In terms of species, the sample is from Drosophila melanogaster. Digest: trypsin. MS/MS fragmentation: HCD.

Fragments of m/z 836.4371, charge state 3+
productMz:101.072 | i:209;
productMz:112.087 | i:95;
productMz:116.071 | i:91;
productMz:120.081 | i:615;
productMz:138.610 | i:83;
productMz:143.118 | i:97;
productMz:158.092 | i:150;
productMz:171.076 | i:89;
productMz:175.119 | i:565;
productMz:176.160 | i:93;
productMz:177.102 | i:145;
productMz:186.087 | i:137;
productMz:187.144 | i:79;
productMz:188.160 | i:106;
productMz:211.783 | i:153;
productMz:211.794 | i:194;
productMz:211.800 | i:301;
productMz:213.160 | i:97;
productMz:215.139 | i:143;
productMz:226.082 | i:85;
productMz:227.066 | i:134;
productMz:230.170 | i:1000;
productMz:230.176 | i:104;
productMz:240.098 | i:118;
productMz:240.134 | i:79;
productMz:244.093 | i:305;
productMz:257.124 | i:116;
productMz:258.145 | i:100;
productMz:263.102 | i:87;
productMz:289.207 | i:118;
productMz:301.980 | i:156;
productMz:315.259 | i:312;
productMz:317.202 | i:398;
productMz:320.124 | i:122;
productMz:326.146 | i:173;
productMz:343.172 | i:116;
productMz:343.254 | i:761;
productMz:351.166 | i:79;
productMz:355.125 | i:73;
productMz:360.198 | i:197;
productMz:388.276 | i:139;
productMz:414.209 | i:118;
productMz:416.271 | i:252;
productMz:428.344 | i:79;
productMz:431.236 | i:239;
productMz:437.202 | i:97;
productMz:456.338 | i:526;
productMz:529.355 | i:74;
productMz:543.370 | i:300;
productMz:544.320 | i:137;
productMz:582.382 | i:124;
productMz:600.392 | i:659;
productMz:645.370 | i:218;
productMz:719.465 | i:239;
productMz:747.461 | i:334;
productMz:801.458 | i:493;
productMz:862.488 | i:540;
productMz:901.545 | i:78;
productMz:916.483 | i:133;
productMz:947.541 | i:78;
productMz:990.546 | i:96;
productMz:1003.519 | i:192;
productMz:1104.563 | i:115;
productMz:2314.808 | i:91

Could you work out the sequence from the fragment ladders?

The precursor ion at m/z 836.4371 carries charge 3+, so its neutral mass is 2506.289 Da.

y series (read from the C-terminus; start 19.018, water plus a proton):
y1 175.119: +156.101 = R
y3 360.198: +185.079 = a gap (could be A + N, or G + Q, in either order)
y4 431.236: +71.038 = A
y5 544.320: +113.084 = L/I
y6 645.370: +101.050 = T
y(n) 801.458: +156.088 = a gap (could be R, or G + V, in either order)
y(n) 916.483: +115.025 = maybe D
y(n) 1003.519: +87.036 = S
y(n) 1104.563: +101.044 = T
Step from the final y ion to the whole peptide (MH+): 1402.73 = a gap, not read here

b-ion ladder, read starting at the N-terminus, from a single proton (1.007):
b1 343.254: +342.247 = L/I with the terminal +229.16
b2 456.338: +113.084 = L/I
b3 543.370: +87.032 = S
b4 600.392: +57.022 = G
b5 747.461: +147.069 = F
b6 862.488: +115.027 = D
b7 990.546: +128.058 = Q

From b 990.546, y 1104.563 and the neutral mass: 413.20 = a gap, not read here

Combined: [TMT6plex]-LLSGFDQ<413.20>TS<115.025><156.088>TLA<185.079>R. These steps give only the mass of each gap. L is written for L/I.

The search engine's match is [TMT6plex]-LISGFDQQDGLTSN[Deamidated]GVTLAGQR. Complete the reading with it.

413.20: QDGL, 413.191 by calculation
115.025: N[Deamidated], 115.027 by calculation
156.088: GV, 156.090 by calculation
185.079: GQ, 185.080 by calculation
Its calculated mass is 2506.287 Da, and the precursor gives 2506.289.

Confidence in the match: 0.99
Peak labels: 101.072 imm Q, 112.087 imm R-NH3, 120.081 imm F, 158.092 y1-NH3, 175.119 y1, 186.087 int. GQ, 187.144 int. LT-CO, 215.139 int. LT, 230.170 cleaved tag, 240.134 int. ISG-H2O, 244.093 int. DQ, 257.124 int. QQ, 258.145 int. ISG, 263.102 int. FD, 315.259 a1, 320.124 int. GFD, 343.172 y3-NH3, 343.254 b1, 360.198 y3, 414.209 y4-NH3, 428.344 a2, 431.236 y4, 456.338 b2, 543.370 b3, 544.320 y5, 582.382 b4-H2O, 600.392 b4, 645.370 y6, 719.465 a5, 747.461 b5, 801.458 y8, 862.488 b6, 916.483 y9, 990.546 b7, 1003.519 y10, 1104.563 y11